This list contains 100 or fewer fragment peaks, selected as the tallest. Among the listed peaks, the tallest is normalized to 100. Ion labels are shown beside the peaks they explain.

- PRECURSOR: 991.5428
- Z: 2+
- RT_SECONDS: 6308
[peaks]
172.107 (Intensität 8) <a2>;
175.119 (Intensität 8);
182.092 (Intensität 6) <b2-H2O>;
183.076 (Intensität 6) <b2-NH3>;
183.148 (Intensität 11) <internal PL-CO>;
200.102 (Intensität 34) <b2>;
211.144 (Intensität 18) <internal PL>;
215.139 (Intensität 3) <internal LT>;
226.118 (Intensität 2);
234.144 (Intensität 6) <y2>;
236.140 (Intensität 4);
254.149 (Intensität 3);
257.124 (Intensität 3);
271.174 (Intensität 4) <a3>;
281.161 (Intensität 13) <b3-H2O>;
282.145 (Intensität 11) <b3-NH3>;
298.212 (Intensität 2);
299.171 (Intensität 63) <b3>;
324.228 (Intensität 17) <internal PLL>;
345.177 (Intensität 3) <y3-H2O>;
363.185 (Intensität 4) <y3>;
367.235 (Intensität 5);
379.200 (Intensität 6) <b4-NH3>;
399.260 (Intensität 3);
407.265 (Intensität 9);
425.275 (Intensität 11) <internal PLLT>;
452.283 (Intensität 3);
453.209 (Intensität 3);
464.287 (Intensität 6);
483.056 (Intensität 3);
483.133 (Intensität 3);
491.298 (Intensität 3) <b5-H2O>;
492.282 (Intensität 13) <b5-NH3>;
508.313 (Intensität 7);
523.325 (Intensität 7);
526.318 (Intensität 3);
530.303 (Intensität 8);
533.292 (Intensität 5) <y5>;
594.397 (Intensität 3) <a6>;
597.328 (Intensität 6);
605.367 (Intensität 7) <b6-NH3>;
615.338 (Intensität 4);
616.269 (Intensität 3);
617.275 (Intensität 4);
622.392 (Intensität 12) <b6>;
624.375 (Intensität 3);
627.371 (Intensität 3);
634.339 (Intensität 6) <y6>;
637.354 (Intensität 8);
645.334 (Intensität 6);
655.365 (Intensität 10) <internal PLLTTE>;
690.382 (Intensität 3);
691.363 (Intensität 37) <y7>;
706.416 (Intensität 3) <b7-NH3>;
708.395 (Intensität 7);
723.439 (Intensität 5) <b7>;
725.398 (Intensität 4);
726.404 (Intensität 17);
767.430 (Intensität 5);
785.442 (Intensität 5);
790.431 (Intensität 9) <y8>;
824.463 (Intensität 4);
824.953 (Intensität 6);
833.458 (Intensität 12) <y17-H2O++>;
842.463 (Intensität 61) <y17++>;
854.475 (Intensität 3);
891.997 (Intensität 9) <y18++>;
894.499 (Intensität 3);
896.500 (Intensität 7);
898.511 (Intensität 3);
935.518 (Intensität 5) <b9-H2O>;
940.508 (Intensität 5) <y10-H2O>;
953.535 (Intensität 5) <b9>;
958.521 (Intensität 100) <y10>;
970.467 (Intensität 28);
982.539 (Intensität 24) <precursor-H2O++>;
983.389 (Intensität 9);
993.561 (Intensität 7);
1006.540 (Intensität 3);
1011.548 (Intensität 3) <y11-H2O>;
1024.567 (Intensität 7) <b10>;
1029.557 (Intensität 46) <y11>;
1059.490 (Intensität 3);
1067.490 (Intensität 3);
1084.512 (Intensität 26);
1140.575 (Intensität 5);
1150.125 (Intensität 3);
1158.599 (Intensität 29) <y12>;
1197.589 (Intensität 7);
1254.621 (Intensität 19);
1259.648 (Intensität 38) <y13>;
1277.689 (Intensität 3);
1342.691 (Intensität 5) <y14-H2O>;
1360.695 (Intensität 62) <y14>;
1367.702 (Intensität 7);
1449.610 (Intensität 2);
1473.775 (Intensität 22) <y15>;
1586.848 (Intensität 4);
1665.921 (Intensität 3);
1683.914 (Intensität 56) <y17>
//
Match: QAVPLLTTEAPAVGTGIESK (0.99)
Modifications: none
Error: -1.1 ppm
Matched intensity: 72%
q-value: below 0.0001
Protein match: DNA-directed RNA polymerase subunit beta (rpoB, A0ABV1DAL2)
Residues: 675-694
Order not shown by the fragments: Q1-A2, P4-L5, P11-A12, G16-I17, S19-K20

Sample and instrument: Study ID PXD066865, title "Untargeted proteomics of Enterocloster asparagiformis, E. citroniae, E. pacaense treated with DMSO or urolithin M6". Sample conditions: material: cell lysate; treatment: vehicle (DMSO); time: 4 h. Cleaved with trypsin. The instrument was Orbitrap Fusion.